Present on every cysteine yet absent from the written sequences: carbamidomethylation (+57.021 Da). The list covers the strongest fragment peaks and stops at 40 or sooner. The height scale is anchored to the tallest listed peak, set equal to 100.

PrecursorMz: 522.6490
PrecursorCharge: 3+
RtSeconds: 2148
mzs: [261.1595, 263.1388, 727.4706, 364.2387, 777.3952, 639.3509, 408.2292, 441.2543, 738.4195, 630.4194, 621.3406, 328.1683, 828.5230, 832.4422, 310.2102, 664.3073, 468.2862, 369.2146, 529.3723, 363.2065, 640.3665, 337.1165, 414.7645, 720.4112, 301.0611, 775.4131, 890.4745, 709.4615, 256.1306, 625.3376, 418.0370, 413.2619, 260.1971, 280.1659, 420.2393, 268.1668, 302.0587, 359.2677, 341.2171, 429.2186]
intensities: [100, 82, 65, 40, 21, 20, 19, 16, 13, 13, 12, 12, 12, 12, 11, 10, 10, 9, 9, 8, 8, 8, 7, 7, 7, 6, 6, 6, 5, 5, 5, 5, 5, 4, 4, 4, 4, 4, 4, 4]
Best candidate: MPVIPTVTPTGLVLK [99%]
Monoisotopic mass: 1564.9262 Da
Error: -0.7 ppm
Explained intensity: 45%
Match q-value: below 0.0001
From protein: Iron-chelator utilization protein (MXAN_3639, Q1D697)
Measured neutral mass: 1564.925 Da
Order not fixed by the main ion series: M1-V3, P5-T6, G11-L12, L14-K15
Labelled peaks:
y2	260.1971
y3	359.2677
y5	529.3723
y6	630.4194
y7	727.4706
y7(2+)	364.2387
y8	828.5230
y8(2+)	414.7645
b3	328.1683
b4	441.2543
b6	639.3509
b7	738.4195
y7-H2O	709.4615
b6-H2O	621.3406
b7-H2O	720.4112
a4	413.2619
int PTG	256.1306
int PVI	310.2102
int PTGL	369.2146

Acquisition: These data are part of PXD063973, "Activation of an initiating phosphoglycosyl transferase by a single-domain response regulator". The sample was taken from Myxococcus xanthus DK 1622. Sample conditions: strain: DK1622 background; material: cells. Digestion enzyme: trypsin. Mass spectrometer Orbitrap Exploris 480, fragmentation HCD.